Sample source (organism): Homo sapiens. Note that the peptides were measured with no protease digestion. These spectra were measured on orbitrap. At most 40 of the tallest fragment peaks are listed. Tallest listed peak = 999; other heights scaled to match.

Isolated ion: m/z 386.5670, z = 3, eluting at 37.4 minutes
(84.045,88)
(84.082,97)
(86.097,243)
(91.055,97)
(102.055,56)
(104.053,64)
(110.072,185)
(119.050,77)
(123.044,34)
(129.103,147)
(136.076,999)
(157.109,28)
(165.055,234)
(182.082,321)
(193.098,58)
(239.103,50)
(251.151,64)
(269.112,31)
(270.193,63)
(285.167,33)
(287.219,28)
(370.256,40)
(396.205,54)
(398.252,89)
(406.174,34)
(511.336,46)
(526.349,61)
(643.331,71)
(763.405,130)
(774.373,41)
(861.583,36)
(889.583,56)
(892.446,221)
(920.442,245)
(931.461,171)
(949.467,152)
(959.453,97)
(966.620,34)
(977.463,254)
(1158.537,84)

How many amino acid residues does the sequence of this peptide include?
Residues: 9.

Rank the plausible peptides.
RLQKILHSY - 99%

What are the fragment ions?
136.076 Y immonium; 182.082 y1; 86.097 L/I immonium; 110.072 H immonium; 84.082 K-NH3 immonium; 398.252 b3; 84.045 Q-NH3 immonium; 251.151 int(LH); 270.193 b2; 526.349 b4; 889.583 b7; 370.256 a3; 861.583 a7; 406.174 y3; 269.112 y2

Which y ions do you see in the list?
y1, y2 and y3.

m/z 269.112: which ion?
m/z 269.112 represents y2, namely the last 2 residues (SY), charge 1+.

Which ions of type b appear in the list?
b2, b3, b4 and b7.

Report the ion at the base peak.
Peak at m/z 136.076, assigned Y immonium: the immonium ion of tyrosine.